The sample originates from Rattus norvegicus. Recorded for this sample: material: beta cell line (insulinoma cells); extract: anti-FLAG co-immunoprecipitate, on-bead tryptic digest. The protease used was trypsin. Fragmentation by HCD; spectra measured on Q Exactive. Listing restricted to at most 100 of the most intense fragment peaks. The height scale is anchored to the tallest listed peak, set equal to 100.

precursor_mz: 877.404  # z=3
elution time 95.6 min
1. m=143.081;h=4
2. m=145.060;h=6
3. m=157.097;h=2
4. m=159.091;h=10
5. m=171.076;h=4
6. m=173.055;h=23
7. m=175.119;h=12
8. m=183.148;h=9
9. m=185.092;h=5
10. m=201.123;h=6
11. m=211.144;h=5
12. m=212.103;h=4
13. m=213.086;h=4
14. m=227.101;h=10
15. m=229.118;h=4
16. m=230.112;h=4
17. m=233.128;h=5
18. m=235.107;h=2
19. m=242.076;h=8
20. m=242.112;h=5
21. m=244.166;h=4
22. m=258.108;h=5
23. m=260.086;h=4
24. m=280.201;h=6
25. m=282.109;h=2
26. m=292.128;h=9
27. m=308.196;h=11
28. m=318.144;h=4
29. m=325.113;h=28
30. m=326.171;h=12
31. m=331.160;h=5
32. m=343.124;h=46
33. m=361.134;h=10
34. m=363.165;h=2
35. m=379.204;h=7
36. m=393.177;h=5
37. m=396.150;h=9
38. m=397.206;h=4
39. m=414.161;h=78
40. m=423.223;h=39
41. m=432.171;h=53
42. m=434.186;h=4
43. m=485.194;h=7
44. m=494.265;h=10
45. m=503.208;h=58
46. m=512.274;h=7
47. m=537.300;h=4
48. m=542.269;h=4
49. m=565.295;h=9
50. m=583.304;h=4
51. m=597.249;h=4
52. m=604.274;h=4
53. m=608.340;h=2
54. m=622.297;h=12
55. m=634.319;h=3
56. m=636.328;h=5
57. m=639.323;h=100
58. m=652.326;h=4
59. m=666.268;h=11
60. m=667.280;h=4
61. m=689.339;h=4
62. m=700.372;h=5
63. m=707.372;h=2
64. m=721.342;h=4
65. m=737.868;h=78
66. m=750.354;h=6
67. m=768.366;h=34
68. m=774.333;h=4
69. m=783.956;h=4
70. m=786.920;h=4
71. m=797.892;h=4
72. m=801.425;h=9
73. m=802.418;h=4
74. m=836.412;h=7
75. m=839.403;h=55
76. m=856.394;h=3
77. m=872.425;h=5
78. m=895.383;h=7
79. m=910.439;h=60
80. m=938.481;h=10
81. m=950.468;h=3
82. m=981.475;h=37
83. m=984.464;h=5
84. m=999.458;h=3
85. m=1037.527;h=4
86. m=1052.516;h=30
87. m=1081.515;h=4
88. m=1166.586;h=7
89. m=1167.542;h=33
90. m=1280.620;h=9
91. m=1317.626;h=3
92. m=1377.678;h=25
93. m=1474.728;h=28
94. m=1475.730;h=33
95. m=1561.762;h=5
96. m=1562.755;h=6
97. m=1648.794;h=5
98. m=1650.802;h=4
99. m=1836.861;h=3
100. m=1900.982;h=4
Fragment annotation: 175.119 y1+ +R, 379.204 y3+ +GF, 542.269 y4+ +Y, 639.323 y5+ +P, 768.366 y6+ +E, 839.403 y7+ +A, 910.439 y8+ +A, 981.475 y9+ +A, 1052.516 y10+ +A, 1167.542 y11+ +D, 1280.620 y12+ +I, 1377.678 y13+ +P, 689.339 y13++, 1474.728 y14+ +P, 737.868 y14++, 1561.762 y15+ +S, 1648.794 y16+ +S, 1836.861 y18+ +TS, 173.055 b1+ +[+43.0058]-E, 260.086 b2+ +S, 361.134 b3+ +T, 432.171 b4+ +A, 503.208 b5+ +A, 666.268 b6+ +Y, 895.383 b8+ +QT, 622.297 y5-NH3+, 750.354 y6-H2O+, 242.076 b2-H2O+, 343.124 b3-H2O+, 414.161 b4-H2O+, 485.194 b5-H2O+, 145.060 a1+, 143.081 AA internal, 157.097 SP-CO internal, 183.148 PI-CO internal, 185.092 SP internal, 201.123 ID-CO internal, 211.144 PI internal, 212.103 QT-H2O internal, 227.101 EP internal, 229.118 ID internal, 230.112 QT internal, 235.107 AY internal, 258.108 DAA internal, 292.128 YQ internal, 308.196 PPI internal, 318.144 PYG internal, 326.171 PID internal, 331.160 STAA internal, 363.165 AYQ internal, 393.177 YQT internal, 397.206 PIDA internal, 423.223 PPID internal, 565.295 PPIDAA internal, 1475.730 y14+ M+1, 1562.755 y15+ M+1
ID: [+43.0058]-ESTAAYQTSSSPPIDAAAAEPYGFR
Assignment confidence: probable, 90%
Alternatives: n/a
PTMs: carbamylation on the N-terminus
Formula: C114H168N30O42
Intensity explained: 82%
Order taken from the database: G23-F24